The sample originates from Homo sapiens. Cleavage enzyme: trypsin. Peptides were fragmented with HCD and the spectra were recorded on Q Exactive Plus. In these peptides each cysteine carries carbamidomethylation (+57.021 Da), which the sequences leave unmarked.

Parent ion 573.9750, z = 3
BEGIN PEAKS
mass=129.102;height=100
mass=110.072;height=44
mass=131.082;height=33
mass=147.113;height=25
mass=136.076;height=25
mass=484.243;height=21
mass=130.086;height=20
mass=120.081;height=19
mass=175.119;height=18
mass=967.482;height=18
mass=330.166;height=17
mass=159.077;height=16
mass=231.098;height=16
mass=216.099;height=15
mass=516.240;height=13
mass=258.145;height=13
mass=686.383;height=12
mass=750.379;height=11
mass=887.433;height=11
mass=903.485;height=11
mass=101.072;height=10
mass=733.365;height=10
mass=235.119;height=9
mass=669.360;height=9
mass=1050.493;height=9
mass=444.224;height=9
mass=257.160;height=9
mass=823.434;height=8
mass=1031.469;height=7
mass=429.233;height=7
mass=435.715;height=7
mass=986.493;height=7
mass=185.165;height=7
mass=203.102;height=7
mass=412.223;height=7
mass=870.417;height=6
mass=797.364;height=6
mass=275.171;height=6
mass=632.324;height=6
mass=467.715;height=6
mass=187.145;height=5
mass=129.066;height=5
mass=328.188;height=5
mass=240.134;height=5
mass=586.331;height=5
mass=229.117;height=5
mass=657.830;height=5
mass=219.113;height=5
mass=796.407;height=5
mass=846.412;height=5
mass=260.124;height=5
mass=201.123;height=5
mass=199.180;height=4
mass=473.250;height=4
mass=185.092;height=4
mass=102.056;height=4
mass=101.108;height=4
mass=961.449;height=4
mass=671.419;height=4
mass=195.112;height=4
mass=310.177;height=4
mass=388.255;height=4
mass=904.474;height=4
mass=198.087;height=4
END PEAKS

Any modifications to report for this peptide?
Yes, the peptide bears oxidation on M10.

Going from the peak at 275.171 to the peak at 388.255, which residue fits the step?
The difference is 113.084, which corresponds to leucine or isoleucine (L/I), residue mass 113.084.

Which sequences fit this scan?
KTEVVIYHGM[Oxidation]SALQK
Confidence: 99%

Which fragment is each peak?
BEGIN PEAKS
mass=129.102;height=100 y1-H2O+
mass=110.072;height=44 Imm-H
mass=131.082;height=33 ?
mass=147.113;height=25 y1+
mass=136.076;height=25 Imm-Y
mass=484.243;height=21 ?
mass=130.086;height=20 y1-NH3+
mass=120.081;height=19 ?
mass=175.119;height=18 ?
mass=967.482;height=18 ?
mass=330.166;height=17 internal TEV
mass=159.077;height=16 ?
mass=231.098;height=16 ?
mass=216.099;height=15 ?
mass=516.240;height=13 ?
mass=258.145;height=13 y2-NH3+
mass=686.383;height=12 y7-CH4SO+
mass=750.379;height=11 y7+
mass=887.433;height=11 y8+
mass=903.485;height=11 ?
mass=101.072;height=10 Imm-Q
mass=733.365;height=10 y7-NH3+
mass=235.119;height=9 ?
mass=669.360;height=9 ?
mass=1050.493;height=9 y9+
mass=444.224;height=9 y8++
mass=257.160;height=9 y2-H2O+
mass=823.434;height=8 ?
mass=1031.469;height=7 ?
mass=429.233;height=7 internal TEVV
mass=435.715;height=7 y8-NH3++
mass=986.493;height=7 ?
mass=185.165;height=7 ?
mass=203.102;height=7 ?
mass=412.223;height=7 y8-CH4SO++
mass=870.417;height=6 y8-NH3+
mass=797.364;height=6 ?
mass=275.171;height=6 y2+
mass=632.324;height=6 ?
mass=467.715;height=6 ?
mass=187.145;height=5 ?
mass=129.066;height=5 ?
mass=328.188;height=5 internal EVV
mass=240.134;height=5 ?
mass=586.331;height=5 ?
mass=229.117;height=5 ?
mass=657.830;height=5 b12-H2O++
mass=219.113;height=5 ?
mass=796.407;height=5 y14++
mass=846.412;height=5 ?
mass=260.124;height=5 ?
mass=201.123;height=5 ?
mass=199.180;height=4 ?
mass=473.250;height=4 ?
mass=185.092;height=4 ?
mass=102.056;height=4 Imm-E
mass=101.108;height=4 a1+
mass=961.449;height=4 ?
mass=671.419;height=4 ?
mass=195.112;height=4 ?
mass=310.177;height=4 internal EVV-H2O
mass=388.255;height=4 y3+
mass=904.474;height=4 ?
mass=198.087;height=4 ?
END PEAKS

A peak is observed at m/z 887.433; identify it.
For m/z 887.433, the assignment is y8+: the last 8 residues (HGMSALQK), charge 1+.

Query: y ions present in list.
y1, y2, y3, y7, y8, y9 and y14.